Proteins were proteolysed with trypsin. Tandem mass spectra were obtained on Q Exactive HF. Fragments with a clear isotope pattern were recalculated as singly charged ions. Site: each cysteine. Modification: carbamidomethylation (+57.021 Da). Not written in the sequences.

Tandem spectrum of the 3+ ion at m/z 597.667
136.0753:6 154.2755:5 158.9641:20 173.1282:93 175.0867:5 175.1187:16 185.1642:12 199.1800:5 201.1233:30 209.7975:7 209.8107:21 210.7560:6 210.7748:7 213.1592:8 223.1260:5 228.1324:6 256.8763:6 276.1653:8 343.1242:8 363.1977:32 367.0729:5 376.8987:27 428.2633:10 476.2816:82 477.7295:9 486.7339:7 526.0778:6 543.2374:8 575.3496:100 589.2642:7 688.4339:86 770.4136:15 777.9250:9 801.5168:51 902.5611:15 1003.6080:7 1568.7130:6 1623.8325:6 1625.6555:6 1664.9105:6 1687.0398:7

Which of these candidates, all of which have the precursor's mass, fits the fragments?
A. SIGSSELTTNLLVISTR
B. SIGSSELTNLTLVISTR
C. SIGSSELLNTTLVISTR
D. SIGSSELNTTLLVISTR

D. The matched b and y ions number 8 for A, 8 for B, 7 for C and 10 for D.

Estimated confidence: 0.99
Annotation: 173.1282 (a2+), 175.1187 (y1+), 185.1642 (internal LV-CO), 201.1233 (b2+), 213.1592 (internal LV), 228.1324 (internal LN), 276.1653 (y2+), 363.1977 (y3+), 476.2816 (y4+), 543.2374 (b6-H2O+), 575.3496 (y5+), 688.4339 (y6+), 801.5168 (y7+), 902.5611 (y8+), 1003.6080 (y9+)